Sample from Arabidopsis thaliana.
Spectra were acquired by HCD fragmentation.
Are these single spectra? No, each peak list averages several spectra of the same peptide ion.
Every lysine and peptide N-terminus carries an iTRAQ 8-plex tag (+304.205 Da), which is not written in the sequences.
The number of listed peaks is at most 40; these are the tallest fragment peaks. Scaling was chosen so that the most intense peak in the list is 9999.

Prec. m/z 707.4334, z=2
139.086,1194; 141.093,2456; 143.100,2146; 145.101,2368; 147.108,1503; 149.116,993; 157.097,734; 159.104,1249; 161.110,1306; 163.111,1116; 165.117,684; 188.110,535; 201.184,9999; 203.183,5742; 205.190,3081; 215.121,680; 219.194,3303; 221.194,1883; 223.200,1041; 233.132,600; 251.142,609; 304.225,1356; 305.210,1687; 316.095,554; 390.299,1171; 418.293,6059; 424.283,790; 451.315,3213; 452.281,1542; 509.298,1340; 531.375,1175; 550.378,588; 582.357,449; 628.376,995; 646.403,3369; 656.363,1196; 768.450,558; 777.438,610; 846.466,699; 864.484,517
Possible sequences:
1) LIDMSVK (0.99)
Theoretical neutral mass: 1412.8522 Da
Intensity explained: 28%
Cleavages seen: 6 of 6
Stretches of unproven order: none
Peak assignments: 305.210 [intact tag] | 390.299 [a1+] | 418.293 [b1+] | 451.315 [y1+] | 531.375 [b2+] | 550.378 [y2+] | 646.403 [b3+] | 768.450 [y4+] | 777.438 [b4+] | 846.466 [b5-H2O+] | 864.484 [b5+]